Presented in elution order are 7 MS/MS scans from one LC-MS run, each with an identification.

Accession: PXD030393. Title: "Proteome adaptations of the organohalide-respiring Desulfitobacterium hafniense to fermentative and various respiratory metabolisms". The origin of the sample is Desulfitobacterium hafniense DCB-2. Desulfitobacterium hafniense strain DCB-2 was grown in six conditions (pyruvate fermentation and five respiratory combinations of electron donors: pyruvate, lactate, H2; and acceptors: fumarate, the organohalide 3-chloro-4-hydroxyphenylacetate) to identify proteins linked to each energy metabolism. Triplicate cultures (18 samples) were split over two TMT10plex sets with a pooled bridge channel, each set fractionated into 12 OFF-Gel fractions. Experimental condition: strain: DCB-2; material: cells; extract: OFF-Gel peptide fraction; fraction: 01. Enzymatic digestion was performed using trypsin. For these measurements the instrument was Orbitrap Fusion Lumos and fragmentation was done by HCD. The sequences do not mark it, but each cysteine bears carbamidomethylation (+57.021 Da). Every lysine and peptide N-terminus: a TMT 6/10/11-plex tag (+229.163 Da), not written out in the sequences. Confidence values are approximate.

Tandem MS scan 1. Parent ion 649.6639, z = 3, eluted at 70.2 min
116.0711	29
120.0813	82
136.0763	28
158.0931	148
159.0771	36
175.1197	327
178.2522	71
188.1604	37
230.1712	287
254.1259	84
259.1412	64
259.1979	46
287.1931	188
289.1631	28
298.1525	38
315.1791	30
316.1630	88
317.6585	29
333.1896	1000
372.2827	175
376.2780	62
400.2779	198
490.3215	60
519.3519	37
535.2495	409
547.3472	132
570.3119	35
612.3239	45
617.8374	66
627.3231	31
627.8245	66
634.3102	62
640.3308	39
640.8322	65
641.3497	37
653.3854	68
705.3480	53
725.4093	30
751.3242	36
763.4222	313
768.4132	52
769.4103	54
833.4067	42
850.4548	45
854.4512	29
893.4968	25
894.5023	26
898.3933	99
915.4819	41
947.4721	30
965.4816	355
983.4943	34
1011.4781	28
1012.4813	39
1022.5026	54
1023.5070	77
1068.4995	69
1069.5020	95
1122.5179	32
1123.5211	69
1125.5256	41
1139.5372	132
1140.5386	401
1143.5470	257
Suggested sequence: M[Oxidation]EQAQQAFDYNK
Conf.: 90%
Competing matches: none found
Modified residues: oxidation on M1; Elemental formula: C79[13C]8H133N19[15N]2O27S; Precursor mass error: +4.6 ppm; Organism: Desulfitobacterium hafniense
Peak assignments: 230.1712 -> tag ion | 120.0813 -> F immonium | 653.3854 -> y3 | 634.3102 -> b3 | 376.2780 -> y1 | 490.3215 -> y2 | 769.4103 -> b5-CH4SO | 705.3480 -> b4 | 768.4132 -> y4 | 833.4067 -> b5 | 915.4819 -> y5 | 641.3497 -> b4-CH4SO | 570.3119 -> b3-CH4SO | 136.0763 -> Y immonium
Probable second peptide in the scan: GIFTDSDGTR/2 at m/z 649.34, with 175.1197 -> y1 | 333.1896 -> y3 | 400.2779 -> b2 | 535.2495 -> y5 | 547.3472 -> b3 | 751.3242 -> y7 | 763.4222 -> b5 | 850.4548 -> b6 | 898.3933 -> y8 | 965.4816 -> b7 | 1011.4781 -> y9 | 1022.5026 -> b8

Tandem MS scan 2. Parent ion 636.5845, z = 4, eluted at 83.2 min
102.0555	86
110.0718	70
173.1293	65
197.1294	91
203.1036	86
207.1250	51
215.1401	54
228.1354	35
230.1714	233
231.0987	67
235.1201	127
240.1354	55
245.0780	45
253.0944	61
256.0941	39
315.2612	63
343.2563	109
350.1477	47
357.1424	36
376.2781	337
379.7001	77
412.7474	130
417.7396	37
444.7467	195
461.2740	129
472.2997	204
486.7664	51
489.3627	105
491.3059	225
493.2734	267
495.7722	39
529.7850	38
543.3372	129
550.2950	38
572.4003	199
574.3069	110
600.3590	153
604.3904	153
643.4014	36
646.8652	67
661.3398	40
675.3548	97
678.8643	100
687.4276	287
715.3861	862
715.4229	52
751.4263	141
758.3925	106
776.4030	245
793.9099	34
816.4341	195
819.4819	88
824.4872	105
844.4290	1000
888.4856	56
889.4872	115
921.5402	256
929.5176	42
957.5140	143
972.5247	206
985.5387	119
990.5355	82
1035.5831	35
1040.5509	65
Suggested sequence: IEAGDELTEGSINPHDM[Oxidation]LK
Conf.: 99%
Competing matches: none found
Modified residues: oxidation on M17; Elemental formula: C103[13C]8H181N25[15N]2O38S; Precursor mass error: +3.9 ppm; Organism: Desulfitobacterium hafniense
Peak assignments: 844.4290 -> b6 | 715.3861 -> b5 | 376.2781 -> y1 | 687.4276 -> y4-CH4SO | 493.2734 -> y6++ | 921.5402 -> y6-CH4SO | 230.1714 -> tag ion | 472.2997 -> b2 | 572.4003 -> y3-CH4SO | 444.7467 -> y5++ | 816.4341 -> a6 | 600.3590 -> b4 | 957.5140 -> b7 | 751.4263 -> y4 | 412.7474 -> y5-CH4SO++ | 543.3372 -> b3 | 461.2740 -> y6-CH4SO++ | 235.1201 -> internal PH | 985.5387 -> y6 | 343.2563 -> b1 | 489.3627 -> y2 | 824.4872 -> y5-CH4SO | 678.8643 -> y10++ | 197.1294 -> internal LT-H2O | 102.0555 -> E immonium | 203.1036 -> internal TE-CO | 110.0718 -> H immonium | 231.0987 -> internal TE | 646.8652 -> y10-CH4SO++ | 1040.5509 -> b8-H2O | 315.2612 -> a1 | 253.0944 -> internal HD | 888.4856 -> y5 | 215.1401 -> internal LT | 207.1250 -> internal PH-CO | 350.1477 -> internal PHD | 245.0780 -> internal DE | 929.5176 -> a7 | 550.2950 -> y7++ | 1035.5831 -> y7-CH4SO | 228.1354 -> internal IN | 793.9099 -> y12++

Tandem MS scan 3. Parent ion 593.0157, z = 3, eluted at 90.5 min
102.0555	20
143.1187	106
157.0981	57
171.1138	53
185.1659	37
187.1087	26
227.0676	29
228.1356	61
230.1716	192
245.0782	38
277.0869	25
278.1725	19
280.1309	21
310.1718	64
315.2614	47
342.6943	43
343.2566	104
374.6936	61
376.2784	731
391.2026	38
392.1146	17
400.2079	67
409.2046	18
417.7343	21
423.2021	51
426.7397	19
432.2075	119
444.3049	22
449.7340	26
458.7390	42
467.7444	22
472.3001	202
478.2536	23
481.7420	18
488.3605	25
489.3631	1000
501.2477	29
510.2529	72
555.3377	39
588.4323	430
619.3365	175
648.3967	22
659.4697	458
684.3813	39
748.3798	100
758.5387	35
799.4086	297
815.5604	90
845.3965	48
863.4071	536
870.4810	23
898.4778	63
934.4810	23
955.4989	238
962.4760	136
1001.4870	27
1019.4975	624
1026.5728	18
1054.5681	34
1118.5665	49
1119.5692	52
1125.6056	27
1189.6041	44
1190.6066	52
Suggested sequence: IEM[Oxidation]EDVGVAVIK
Conf.: 99%
Competing matches: none found
Modified residues: oxidation on M3; Elemental formula: C73[13C]8H139N15[15N]2O24S; Precursor mass error: +8.1 ppm; Organism: Desulfitobacterium hafniense
Peak assignments: 489.3631 -> y2 | 376.2784 -> y1 | 1019.4975 -> b7 | 863.4071 -> b5 | 659.4697 -> y4 | 588.4323 -> y3 | 799.4086 -> b5-CH4SO | 955.4989 -> b7-CH4SO | 472.3001 -> b2 | 230.1716 -> tag ion | 619.3365 -> b3 | 962.4760 -> b6 | 143.1187 -> internal VA-CO | 343.2566 -> b1 | 748.3798 -> b4 | 815.5604 -> y6 | 898.4778 -> b6-CH4SO | 228.1356 -> internal GVA | 157.0981 -> internal VG | 171.1138 -> internal VA | 1190.6066 -> b9 M+1 | 1119.5692 -> b8 M+1 | 1118.5665 -> b8 | 845.3965 -> b5-H2O | 315.2614 -> a1 | 1189.6041 -> b9 | 555.3377 -> b3-CH4SO | 684.3813 -> b4-CH4SO | 245.0782 -> internal ED | 758.5387 -> y5 | 1054.5681 -> b8-CH4SO | 227.0676 -> internal ED-H2O | 1001.4870 -> b7-H2O | 1125.6056 -> b9-CH4SO | 277.0869 -> internal EM[Oxidation] | 934.4810 -> a6 | 444.3049 -> a2 | 102.0555 -> E immonium | 392.1146 -> internal M[Oxidation]ED

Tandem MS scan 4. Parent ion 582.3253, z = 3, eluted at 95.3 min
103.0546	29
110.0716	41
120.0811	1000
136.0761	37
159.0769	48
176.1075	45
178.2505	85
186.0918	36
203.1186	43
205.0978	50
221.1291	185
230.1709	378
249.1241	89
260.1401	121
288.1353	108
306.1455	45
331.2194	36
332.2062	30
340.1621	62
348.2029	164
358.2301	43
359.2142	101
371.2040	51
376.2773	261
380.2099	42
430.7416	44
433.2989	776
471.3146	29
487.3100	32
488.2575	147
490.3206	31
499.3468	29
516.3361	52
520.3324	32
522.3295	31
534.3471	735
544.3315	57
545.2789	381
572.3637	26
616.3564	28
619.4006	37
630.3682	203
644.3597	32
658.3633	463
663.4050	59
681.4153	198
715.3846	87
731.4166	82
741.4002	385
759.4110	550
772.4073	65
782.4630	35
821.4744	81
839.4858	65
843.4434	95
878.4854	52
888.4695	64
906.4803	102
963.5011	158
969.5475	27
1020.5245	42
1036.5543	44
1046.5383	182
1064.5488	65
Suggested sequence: EEGLTFGTFTGK
Conf.: 99%
Competing matches: none found
Modified residues: only the fixed ones; Elemental formula: C74[13C]8H127N15[15N]2O24; Precursor mass error: +5.3 ppm; Organism: Desulfitobacterium hafniense
Peak assignments: 120.0811 -> F immonium | 433.2989 -> y2 | 534.3471 -> y3 | 759.4110 -> b5 | 658.3633 -> b4 | 741.4002 -> b5-H2O | 545.2789 -> b3 | 230.1709 -> tag ion | 376.2773 -> y1 | 630.3682 -> a4 | 681.4153 -> y4 | 221.1291 -> internal TF-CO | 1046.5383 -> b8-H2O | 963.5011 -> b7 | 488.2575 -> b2 | 288.1353 -> internal TFG-H2O | 906.4803 -> b6 | 359.2142 -> b1 | 249.1241 -> internal TF | 731.4166 -> a5 | 821.4744 -> y6-H2O | 839.4858 -> y6 | 1064.5488 -> b8 | 888.4695 -> b6-H2O | 663.4050 -> y4-H2O | 878.4854 -> a6 | 516.3361 -> y3-H2O | 205.0978 -> internal FG | 159.0769 -> internal GT | 306.1455 -> internal TFG | 1036.5543 -> a8 | 331.2194 -> a1 | 782.4630 -> y5 | 332.2062 -> y4-H2O++

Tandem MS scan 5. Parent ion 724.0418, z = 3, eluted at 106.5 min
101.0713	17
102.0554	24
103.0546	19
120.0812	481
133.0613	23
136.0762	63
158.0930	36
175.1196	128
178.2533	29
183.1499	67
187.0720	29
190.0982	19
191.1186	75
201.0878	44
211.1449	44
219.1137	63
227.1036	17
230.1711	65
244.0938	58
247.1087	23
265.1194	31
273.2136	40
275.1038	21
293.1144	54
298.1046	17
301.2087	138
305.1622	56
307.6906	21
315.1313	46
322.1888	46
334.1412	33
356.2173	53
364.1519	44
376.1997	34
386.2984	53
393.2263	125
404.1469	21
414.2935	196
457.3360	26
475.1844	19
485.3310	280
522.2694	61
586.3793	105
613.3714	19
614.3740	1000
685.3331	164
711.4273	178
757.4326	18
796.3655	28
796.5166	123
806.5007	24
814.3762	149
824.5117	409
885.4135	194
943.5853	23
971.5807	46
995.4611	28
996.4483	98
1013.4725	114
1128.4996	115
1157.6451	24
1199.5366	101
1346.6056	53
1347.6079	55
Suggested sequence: AIAEPLFADQAEYEAFR
Conf.: 99%
Competing matches: none found
Modified residues: only the fixed ones; Elemental formula: C97[13C]4H149N22[15N]O30; Precursor mass error: +4.2 ppm; Organism: Desulfitobacterium hafniense
Peak assignments: 614.3740 -> b4 | 120.0812 -> F immonium | 824.5117 -> b6 | 485.3310 -> b3 | 414.2935 -> b2 | 885.4135 -> y7 | 711.4273 -> b5 | 685.3331 -> y5 | 814.3762 -> y6 | 301.2087 -> b1 | 175.1196 -> y1 | 393.2263 -> y3 | 796.5166 -> a6 | 1128.4996 -> y9 | 1013.4725 -> y8 | 586.3793 -> a4 | 1199.5366 -> y10 | 996.4483 -> y8-NH3 | 191.1186 -> internal FA-CO | 183.1499 -> internal PL-CO | 230.1711 -> tag ion | 219.1137 -> internal FA | 136.0762 -> Y immonium | 522.2694 -> y4 | 244.0938 -> internal DQ | 305.1622 -> y2-NH3 | 1347.6079 -> y11 M+1 | 293.1144 -> internal EY | 1346.6056 -> y11 | 386.2984 -> a2 | 315.1313 -> internal ADQ | 322.1888 -> y2 | 971.5807 -> b7 | 211.1449 -> internal PL | 201.0878 -> internal AE | 364.1519 -> internal AEY | 273.2136 -> a1 | 158.0930 -> y1-NH3 | 376.1997 -> y3-NH3 | 334.1412 -> internal FAD | 265.1194 -> internal EY-CO | 187.0720 -> internal AD | 995.4611 -> y8-H2O | 796.3655 -> y6-H2O | 457.3360 -> a3 | 806.5007 -> b6-H2O | 102.0554 -> E immonium | 1157.6451 -> b9 | 943.5853 -> a7 | 275.1038 -> internal EY-H2O | 227.1036 -> internal EP | 101.0713 -> Q immonium

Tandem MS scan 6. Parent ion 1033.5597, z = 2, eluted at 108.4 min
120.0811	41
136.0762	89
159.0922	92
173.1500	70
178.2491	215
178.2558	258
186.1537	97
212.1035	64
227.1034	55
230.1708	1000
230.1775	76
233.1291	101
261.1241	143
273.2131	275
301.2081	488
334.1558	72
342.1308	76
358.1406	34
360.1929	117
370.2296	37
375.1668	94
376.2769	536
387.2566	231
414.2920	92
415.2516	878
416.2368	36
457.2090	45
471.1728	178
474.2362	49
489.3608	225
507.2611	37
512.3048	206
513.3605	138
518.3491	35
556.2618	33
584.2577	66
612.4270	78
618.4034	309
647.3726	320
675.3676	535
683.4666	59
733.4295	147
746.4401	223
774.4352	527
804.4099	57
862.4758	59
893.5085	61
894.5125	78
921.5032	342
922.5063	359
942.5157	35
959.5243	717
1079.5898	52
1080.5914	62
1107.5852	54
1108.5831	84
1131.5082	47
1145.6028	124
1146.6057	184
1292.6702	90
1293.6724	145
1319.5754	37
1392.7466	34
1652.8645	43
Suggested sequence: ANPYVFWPEDEIK
Conf.: 99%
Competing matches: none found
Modified residues: only the fixed ones; Elemental formula: C93[13C]8H146N18[15N]2O26; Precursor mass error: +5.9 ppm; Organism: Desulfitobacterium hafniense
Peak assignments: 230.1708 -> tag ion | 415.2516 -> b2 | 959.5243 -> y6 | 376.2769 -> y1 | 675.3676 -> b4 | 774.4352 -> b5 | 301.2081 -> b1 | 922.5063 -> b6 M+1 | 921.5032 -> b6 | 647.3726 -> a4 | 618.4034 -> y3 | 273.2131 -> a1 | 387.2566 -> a2 | 489.3608 -> y2 | 746.4401 -> a5 | 512.3048 -> b3 | 471.1728 -> internal PEDE | 733.4295 -> y4 | 261.1241 -> internal PY | 1145.6028 -> y7 | 360.1929 -> internal PYV | 233.1291 -> internal PY-CO | 375.1668 -> internal NPY | 159.0922 -> W immonium | 1292.6702 -> y8 | 136.0762 -> Y immonium | 342.1308 -> internal PED | 334.1558 -> internal FW | 584.2577 -> internal PEDEI | 212.1035 -> internal NP | 1080.5914 -> a7 M+1 | 893.5085 -> a6 | 862.4758 -> y5 | 227.1034 -> internal PE | 1107.5852 -> b7 | 1079.5898 -> a7 | 474.2362 -> internal NPYV | 120.0811 -> F immonium | 507.2611 -> internal PYVF

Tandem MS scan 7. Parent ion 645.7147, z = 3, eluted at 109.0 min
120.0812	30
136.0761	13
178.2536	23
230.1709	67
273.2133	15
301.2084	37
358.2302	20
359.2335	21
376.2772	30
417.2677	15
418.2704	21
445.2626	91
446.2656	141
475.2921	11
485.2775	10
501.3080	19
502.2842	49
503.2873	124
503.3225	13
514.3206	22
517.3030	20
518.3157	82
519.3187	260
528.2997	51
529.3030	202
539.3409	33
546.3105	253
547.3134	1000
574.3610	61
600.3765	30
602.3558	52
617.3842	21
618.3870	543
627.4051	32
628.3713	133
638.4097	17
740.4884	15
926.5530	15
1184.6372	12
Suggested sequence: GLNLLADEEIVYK
Conf.: 90%
Competing matches: none found
Modified residues: only the fixed ones; Elemental formula: C83[13C]8H149N17[15N]2O26; Precursor mass error: +4.8 ppm; Organism: Desulfitobacterium hafniense
Peak assignments: 230.1709 -> tag ion | 539.3409 -> y2 | 627.4051 -> b4 | 376.2772 -> y1 | 514.3206 -> b3 | 638.4097 -> y3 | 926.5530 -> b7 | 740.4884 -> b5 | 136.0761 -> Y immonium | 1184.6372 -> b9